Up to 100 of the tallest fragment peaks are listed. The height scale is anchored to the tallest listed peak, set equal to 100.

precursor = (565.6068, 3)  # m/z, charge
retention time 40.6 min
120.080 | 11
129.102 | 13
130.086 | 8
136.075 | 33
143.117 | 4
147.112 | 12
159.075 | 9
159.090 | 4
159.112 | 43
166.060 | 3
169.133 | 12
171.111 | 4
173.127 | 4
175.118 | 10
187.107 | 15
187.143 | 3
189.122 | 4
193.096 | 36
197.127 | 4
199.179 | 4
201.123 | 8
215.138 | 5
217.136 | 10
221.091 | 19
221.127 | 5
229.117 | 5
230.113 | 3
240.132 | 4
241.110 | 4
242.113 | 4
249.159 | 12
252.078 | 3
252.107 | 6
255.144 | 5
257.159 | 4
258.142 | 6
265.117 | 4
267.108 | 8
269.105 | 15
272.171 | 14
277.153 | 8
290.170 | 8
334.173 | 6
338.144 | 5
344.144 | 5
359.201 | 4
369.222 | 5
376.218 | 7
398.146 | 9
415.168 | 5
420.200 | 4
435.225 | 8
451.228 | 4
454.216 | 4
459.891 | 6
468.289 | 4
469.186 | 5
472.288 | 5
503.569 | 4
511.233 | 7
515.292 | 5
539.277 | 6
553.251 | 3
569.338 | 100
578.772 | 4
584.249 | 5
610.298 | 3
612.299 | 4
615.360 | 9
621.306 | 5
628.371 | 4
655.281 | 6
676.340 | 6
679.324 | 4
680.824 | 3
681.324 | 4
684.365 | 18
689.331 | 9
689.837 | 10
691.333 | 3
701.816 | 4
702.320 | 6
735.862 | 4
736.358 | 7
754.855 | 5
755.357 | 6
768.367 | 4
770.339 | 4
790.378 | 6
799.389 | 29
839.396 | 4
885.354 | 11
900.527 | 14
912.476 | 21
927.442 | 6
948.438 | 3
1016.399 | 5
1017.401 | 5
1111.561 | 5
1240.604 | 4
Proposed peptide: SVMHEALHNHYTQK (confident)
Modifications: none
Formula: C73H111N23O22S
Monoisotopic mass: 1693.7995 Da
Share of listed intensity explained: 33%
Bonds covered: 11 of 13
Peptide ends: one end was not made by the enzyme
Order not fixed by the main ion series: S1-V2, T12-Q13
Interpreted peaks: a2 159.112; imm. Y 136.075; b2 187.107; y1-H2O 129.102; y1 147.112; y11++ M+1 689.837; y11++ 689.331; internal MHE 398.146; y1-NH3 130.086; y3 376.218; y12++ M+1 755.357; y5 676.340; b6 655.281; y6 790.378; y4 539.277; y2-NH3 258.142; b12-H2O++ M+1 702.320; y7 927.442; y11+++ 459.891; b5 584.249; y12++ 754.855; internal HEA 338.144; internal NHY 415.168; internal MHEA 469.186; y9 1111.561; b10++ 578.772; y11-NH3++ M+1 681.324; y2-H2O 257.159; b12-H2O++ 701.816; internal HEAL 451.228; y12+++ 503.569; y10 1240.604; y10-NH3++ 612.299; b7 768.367; y11-NH3++ 680.824

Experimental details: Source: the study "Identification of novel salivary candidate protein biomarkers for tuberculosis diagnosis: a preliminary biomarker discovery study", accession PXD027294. The biological material was derived from Homo sapiens. Sample details: material: saliva. Digestion of the proteins employed trypsin. Recorded with HCD fragmentation (instrument: Q Exactive).